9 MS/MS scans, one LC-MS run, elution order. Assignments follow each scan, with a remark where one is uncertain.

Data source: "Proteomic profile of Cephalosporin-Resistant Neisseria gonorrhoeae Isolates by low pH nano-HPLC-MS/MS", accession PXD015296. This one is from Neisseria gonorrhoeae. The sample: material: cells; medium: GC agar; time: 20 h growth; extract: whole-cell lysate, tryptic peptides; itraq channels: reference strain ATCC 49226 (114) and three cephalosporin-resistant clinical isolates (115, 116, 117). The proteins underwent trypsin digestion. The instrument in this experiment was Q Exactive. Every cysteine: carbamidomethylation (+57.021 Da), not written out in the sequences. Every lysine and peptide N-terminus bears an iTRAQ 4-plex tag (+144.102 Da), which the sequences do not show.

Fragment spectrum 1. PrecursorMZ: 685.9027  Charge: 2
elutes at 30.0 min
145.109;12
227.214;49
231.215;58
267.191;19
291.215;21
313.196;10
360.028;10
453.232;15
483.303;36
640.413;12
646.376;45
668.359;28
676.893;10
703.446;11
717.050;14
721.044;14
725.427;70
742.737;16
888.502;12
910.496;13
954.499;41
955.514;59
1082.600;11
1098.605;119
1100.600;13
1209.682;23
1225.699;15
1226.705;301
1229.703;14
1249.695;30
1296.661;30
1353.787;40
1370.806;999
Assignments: nothing assigned
Assignment: unidentified
Observed mass: 1369.791 Da

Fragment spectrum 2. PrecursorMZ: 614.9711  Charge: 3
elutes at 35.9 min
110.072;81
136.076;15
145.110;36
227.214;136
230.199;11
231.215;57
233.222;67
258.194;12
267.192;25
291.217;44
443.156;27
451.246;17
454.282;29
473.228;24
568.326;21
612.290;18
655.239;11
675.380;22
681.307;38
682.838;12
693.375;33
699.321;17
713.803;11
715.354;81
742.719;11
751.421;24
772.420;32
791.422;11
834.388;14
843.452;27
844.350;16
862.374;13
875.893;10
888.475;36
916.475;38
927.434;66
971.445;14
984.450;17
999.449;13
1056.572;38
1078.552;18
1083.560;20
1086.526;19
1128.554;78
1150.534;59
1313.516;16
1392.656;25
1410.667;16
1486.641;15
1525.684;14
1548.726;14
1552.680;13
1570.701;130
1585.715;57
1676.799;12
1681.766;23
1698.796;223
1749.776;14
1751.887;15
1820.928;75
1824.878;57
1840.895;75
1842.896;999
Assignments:
291.217: y1
454.282: y2
568.326: y3
772.420: y5
843.452: y6
612.290: b4
699.321: b5
999.449: b7
681.307: b5-H2O
110.072: imm. H
136.076: imm. Y
145.110: whole tag
Assignment: NHSESYHAGFNYK selected as M+1
Match probability: 0.90
Modified residues: only the fixed ones
Backbone bonds with an ion: 7 of 12
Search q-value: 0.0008
Observed mass: 1841.891 Da (M+1 peak)

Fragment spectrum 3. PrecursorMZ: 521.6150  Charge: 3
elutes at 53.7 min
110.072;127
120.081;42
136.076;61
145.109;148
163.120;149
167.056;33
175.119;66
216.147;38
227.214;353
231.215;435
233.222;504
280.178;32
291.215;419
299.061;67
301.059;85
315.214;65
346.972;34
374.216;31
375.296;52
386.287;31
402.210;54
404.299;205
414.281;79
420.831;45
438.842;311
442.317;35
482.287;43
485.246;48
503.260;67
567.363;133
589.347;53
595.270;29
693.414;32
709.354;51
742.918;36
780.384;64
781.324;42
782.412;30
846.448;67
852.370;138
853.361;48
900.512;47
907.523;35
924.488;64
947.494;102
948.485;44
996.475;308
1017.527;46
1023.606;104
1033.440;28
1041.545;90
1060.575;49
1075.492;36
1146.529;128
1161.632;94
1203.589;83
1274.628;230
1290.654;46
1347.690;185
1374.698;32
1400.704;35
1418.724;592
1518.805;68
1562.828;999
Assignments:
291.215: y1
404.299: y2
567.363: y3
846.448: y6
947.494: y7
1060.575: y8
1161.632: y9
1290.654: y10
1347.690: y11
216.147: b1
402.210: b3
503.260: b4
996.475: b9
386.287: y2-H2O
485.246: b4-H2O
374.216: a3
1562.828: precursor
136.076: imm. Y
145.109: whole tag
Assignment: AGETITAADYIK with a sodium ion in place of a proton (+21.982 Da) (unlocalised)
Match probability: 0.90
Observed mass: 1561.823 Da

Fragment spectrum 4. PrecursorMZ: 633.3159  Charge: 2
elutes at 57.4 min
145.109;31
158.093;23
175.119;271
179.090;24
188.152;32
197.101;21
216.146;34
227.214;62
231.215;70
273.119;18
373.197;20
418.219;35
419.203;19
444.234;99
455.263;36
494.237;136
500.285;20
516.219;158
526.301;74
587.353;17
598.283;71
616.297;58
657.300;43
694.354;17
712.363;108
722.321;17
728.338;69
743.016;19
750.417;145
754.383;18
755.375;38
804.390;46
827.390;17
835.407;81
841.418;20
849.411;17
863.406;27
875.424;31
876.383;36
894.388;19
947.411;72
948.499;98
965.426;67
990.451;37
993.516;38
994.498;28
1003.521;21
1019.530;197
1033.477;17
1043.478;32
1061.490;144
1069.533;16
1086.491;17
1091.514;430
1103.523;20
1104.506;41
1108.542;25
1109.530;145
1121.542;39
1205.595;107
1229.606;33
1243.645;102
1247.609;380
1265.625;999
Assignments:
175.119: y1
587.353: y5
750.417: y6
216.146: b1
516.219: b3
863.406: b6
1091.514: b8
158.093: y1-NH3
273.119: y2-NH3
188.152: a1
835.407: a6
1265.625: precursor
145.109: whole tag
Assignment: AYDYALIDR and a sodium ion in place of a proton (+21.982 Da), position not fixed by the fragments
Match probability: 0.90
Protein match: Small ribosomal subunit protein uS10 (rpsJ, P48851)
Species: Neisseria gonorrhoeae
Observed mass: 1264.617 Da

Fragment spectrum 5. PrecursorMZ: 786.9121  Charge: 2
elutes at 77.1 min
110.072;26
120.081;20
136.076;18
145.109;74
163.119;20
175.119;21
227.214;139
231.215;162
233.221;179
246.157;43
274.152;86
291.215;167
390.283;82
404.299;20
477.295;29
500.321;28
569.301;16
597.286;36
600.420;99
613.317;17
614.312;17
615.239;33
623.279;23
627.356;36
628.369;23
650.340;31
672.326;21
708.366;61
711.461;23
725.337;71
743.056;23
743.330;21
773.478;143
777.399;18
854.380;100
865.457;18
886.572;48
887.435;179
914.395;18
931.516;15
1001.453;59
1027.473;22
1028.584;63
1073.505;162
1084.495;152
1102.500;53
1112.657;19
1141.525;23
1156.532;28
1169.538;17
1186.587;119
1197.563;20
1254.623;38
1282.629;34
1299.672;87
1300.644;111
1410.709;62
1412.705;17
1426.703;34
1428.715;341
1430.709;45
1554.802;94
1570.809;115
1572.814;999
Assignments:
291.215: y1
404.299: y2
887.435: y6
1073.505: y8
1186.587: y9
1299.672: y10
650.340: y10(2+)
274.152: b1
500.321: b3
246.157: a1
1572.814: precursor
145.109: whole tag
Assignment: ELLADMENSLK with a sodium ion in place of a proton (+21.982 Da) (unlocalised)
Match probability: 0.90
Protein match: Glycine dehydrogenase (decarboxylating) (gcvP, Q5F761)
Species: Neisseria gonorrhoeae
Observed mass: 1571.810 Da

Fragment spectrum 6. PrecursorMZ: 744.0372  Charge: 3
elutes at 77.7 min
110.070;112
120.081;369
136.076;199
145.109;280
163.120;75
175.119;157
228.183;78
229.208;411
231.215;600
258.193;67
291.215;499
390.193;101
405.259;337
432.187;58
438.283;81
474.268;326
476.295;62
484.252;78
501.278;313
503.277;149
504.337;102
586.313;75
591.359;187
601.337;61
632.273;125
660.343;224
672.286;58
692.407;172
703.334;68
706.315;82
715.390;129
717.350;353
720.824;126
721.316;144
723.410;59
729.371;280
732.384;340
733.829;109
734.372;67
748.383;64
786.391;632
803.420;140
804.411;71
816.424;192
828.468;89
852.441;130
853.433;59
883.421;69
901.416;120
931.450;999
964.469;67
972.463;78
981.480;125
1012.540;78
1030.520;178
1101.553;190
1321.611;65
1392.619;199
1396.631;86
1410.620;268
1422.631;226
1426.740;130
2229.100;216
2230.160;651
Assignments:
291.215: y1
405.259: y2
591.359: y4
692.407: y5
852.441: y6
981.480: y7
258.193: b1
474.268: b3
717.350: b6
816.424: b7
931.450: b8
1030.520: b9
1101.553: b10
2229.100: precursor
120.081: imm. F
145.109: whole tag
Assignment: LTN(+0.98)GEGVDVAFECTSVNK selected as M+1
Match probability: 0.80
Observed mass: 2229.090 Da (M+1 peak)

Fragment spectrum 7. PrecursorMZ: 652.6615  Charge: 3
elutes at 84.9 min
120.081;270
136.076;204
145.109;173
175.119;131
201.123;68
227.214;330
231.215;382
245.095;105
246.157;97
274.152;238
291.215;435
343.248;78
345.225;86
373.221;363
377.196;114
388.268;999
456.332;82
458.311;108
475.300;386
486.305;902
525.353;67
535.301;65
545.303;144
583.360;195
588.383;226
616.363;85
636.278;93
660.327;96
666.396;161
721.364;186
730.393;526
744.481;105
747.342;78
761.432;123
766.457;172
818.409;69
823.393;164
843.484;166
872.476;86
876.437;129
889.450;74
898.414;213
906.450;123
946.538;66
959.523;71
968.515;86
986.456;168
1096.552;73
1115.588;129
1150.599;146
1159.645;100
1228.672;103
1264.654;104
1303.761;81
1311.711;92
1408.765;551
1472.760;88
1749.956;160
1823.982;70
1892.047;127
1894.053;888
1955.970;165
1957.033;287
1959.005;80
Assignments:
175.119: y1
377.196: y3
747.342: y7
898.414: b7
1096.552: b9
1955.970: precursor
120.081: imm. F
145.109: whole tag
Assignment: AGNLNFDVVIASPDAMR, carrying a sodium ion in place of a proton (+21.982 Da) at an undetermined site
Match probability: 0.25
Observed mass: 1954.963 Da

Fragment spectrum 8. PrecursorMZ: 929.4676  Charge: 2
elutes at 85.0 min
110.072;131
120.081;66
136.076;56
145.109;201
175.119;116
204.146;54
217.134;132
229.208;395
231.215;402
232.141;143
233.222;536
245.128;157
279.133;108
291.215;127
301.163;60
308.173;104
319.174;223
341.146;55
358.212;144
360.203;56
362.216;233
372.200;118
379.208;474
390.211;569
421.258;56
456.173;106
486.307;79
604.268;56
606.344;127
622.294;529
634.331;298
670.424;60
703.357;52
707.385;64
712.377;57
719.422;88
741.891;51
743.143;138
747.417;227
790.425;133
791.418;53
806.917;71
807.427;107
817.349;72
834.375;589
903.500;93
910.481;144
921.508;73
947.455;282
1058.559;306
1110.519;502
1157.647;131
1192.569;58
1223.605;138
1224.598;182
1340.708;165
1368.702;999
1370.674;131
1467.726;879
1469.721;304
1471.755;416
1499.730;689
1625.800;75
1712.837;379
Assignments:
175.119: y1
379.208: y3
622.294: y5
834.375: y7
947.455: y8
1110.519: y9
1223.605: y10
1370.674: y11
1467.726: y12
232.141: b1
319.174: b2
390.211: b3
634.331: b5
747.417: b6
910.481: b7
1625.800: b13
817.349: y7-NH3
301.163: b2-H2O
372.200: b3-H2O
204.146: a1
362.216: a3
719.422: a6
217.134: internal-PF-CO
245.128: internal-PF
341.146: internal-PDQ
358.212: internal-PFL
456.173: internal-PDQD
120.081: imm. F
136.076: imm. Y
145.109: whole tag
Assignment: SSAPFLYLPDQDFGR selected as M+1
Match probability: 0.99
Modified residues: only the fixed ones
Backbone bonds with an ion: 12 of 14
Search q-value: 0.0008
Observed mass: 1856.921 Da (M+1 peak)

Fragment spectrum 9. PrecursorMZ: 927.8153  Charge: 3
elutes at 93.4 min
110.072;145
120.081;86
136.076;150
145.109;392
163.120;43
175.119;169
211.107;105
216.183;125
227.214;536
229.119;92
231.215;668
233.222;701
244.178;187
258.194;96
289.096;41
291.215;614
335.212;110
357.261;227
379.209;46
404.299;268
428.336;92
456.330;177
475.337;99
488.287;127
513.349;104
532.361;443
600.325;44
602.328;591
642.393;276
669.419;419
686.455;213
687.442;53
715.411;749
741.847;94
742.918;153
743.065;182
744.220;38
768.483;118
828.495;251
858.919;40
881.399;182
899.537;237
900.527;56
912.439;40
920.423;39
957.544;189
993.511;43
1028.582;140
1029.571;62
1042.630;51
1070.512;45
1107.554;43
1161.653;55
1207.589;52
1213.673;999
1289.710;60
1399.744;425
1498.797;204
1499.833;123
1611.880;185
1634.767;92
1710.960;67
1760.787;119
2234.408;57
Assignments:
291.215: y1
404.299: y2
475.337: y3
532.361: y4
669.419: y5
335.212: y5(2+)
768.483: y6
899.537: y7
1161.653: y9
1289.710: y11
912.439: y16(2+)
258.194: b1
488.287: b3
602.328: b4
715.411: b5
828.495: b6
957.544: b7
1028.582: b8
1634.767: y14-NH3
289.096: internal-CGA
379.209: internal-HGAL
110.072: imm. H
136.076: imm. Y
145.109: whole tag
Assignment: LTENLIEATSDCGAYVMVHGALK selected as M+1
Match probability: 0.99
Modified residues: only the fixed ones
Backbone bonds with an ion: 16 of 22
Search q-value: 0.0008
Protein match: Aspartate ammonia-lyase (aspA, A0AB74EM05)
Species: Neisseria gonorrhoeae
Observed mass: 2780.424 Da (M+1 peak)